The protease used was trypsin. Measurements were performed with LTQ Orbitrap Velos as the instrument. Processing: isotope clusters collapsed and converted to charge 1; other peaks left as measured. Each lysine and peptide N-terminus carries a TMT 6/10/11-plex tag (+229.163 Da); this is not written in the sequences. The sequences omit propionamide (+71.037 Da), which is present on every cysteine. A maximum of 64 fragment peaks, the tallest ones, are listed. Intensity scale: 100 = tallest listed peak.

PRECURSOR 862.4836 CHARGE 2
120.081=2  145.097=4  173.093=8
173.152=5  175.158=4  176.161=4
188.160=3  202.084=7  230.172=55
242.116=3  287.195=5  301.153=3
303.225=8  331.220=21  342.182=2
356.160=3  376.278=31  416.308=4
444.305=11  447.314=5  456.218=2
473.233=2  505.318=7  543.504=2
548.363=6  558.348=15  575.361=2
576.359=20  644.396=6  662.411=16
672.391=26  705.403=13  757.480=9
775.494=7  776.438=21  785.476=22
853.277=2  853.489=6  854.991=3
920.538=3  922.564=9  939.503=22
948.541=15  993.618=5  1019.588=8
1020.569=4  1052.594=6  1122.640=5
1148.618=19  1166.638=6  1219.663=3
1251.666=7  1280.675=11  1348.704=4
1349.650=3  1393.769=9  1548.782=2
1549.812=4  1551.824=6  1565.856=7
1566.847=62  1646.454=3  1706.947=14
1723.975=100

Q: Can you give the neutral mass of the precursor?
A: The m/z less the proton mass (1.00728), all multiplied by 2, is 1722.953 Da.

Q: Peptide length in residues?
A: Length: 11 residues.

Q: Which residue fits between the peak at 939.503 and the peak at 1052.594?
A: The peaks are 113.091 apart, matching leucine or isoleucine (L/I) with residue mass 113.084.

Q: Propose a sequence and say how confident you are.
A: TLNNLYAEAEK, secure

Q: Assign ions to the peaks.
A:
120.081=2[?]  145.097=4[?]  173.093=8[?]
173.152=5[?]  175.158=4[?]  176.161=4[?]
188.160=3[?]  202.084=7[?]  230.172=55[whole tag]
242.116=3[?]  287.195=5[?]  301.153=3[?]
303.225=8[a1]  331.220=21[b1]  342.182=2[internal LNN]
356.160=3[?]  376.278=31[y1]  416.308=4[a2]
444.305=11[b2]  447.314=5[?]  456.218=2[?]
473.233=2[?]  505.318=7[y2]  543.504=2[?]
548.363=6[?]  558.348=15[b3]  575.361=2[?]
576.359=20[y3]  644.396=6[a4]  662.411=16[?]
672.391=26[b4]  705.403=13[y4]  757.480=9[a5]
775.494=7[?]  776.438=21[y5]  785.476=22[b5]
853.277=2[?]  853.489=6[precursor-H2O^2]  854.991=3[?]
920.538=3[?]  922.564=9[?]  939.503=22[y6]
948.541=15[b6]  993.618=5[?]  1019.588=8[b7]
1020.569=4[?]  1052.594=6[y7]  1122.640=5[?]
1148.618=19[b8]  1166.638=6[y8]  1219.663=3[b9]
1251.666=7[?]  1280.675=11[y9]  1348.704=4[b10]
1349.650=3[?]  1393.769=9[y10]  1548.782=2[?]
1549.812=4[?]  1551.824=6[?]  1565.856=7[?]
1566.847=62[?]  1646.454=3[?]  1706.947=14[?]
1723.975=100[precursor]